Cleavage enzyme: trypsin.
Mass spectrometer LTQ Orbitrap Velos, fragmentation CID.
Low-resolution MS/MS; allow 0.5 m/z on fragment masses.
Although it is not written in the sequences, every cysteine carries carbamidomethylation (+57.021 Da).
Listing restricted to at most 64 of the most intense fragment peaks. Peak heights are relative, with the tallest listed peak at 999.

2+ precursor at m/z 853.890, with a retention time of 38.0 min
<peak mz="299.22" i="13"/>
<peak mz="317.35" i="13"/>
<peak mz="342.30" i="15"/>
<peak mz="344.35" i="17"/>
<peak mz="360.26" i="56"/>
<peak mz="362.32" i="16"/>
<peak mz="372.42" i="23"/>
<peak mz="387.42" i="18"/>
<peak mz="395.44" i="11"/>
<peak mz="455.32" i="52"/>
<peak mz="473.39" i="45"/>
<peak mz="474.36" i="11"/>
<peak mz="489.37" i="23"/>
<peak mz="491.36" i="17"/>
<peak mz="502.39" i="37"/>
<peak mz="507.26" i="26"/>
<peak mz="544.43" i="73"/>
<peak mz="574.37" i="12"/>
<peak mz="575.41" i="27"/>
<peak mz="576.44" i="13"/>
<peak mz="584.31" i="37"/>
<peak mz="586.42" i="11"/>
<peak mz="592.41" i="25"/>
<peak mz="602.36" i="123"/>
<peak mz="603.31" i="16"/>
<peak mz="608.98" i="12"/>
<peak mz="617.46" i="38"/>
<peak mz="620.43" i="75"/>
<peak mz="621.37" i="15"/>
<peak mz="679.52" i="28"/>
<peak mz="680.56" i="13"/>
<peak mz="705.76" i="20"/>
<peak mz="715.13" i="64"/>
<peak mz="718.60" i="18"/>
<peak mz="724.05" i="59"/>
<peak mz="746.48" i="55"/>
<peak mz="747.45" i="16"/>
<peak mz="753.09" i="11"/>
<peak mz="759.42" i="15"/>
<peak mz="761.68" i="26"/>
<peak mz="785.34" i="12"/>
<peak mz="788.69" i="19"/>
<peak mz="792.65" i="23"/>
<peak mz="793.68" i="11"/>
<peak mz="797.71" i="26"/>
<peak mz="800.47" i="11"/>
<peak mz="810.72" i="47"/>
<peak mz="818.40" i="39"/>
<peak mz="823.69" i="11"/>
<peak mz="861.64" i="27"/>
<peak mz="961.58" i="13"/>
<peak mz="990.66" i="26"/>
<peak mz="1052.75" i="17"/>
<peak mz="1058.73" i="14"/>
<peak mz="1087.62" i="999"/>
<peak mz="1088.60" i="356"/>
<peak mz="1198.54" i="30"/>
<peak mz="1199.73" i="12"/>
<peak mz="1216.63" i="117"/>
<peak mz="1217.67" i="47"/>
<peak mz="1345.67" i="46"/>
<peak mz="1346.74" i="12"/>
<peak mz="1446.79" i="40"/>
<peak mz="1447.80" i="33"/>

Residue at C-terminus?
Arginine, i.e. R.

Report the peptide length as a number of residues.
14 residues.

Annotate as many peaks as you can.
mz,ion
1087.62,y_9
1088.60,y_9 isotope
602.36,b_5-H2O
1216.63,y_10
620.43,b_5
544.43,y_9 2+
724.05,y_12 2+
746.48,y_6
1217.67,y_10 isotope
1345.67,y_11
473.39,b_4-H2O
1446.79,y_12
617.46,y_5
502.39,y_4
1447.80,y_12 isotope
1198.54,y_10-H2O
861.64,y_7
797.71,y_13 2+
990.66,y_8
592.41,a_5
387.42,y_3
747.45,y_6 isotope
603.31,b_5-H2O isotope
621.37,b_5 isotope
961.58,b_8
1346.74,y_11 isotope
1199.73,y_10-H2O isotope
474.36,b_4-H2O isotope

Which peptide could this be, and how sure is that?
LFTEEPEDEDDIVR
Confidence: secure, 99%

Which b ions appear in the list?
b5 and b8.

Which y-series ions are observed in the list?
y3, y4, y5, y6, y7, y8, y9, y10, y11, y12 and y13.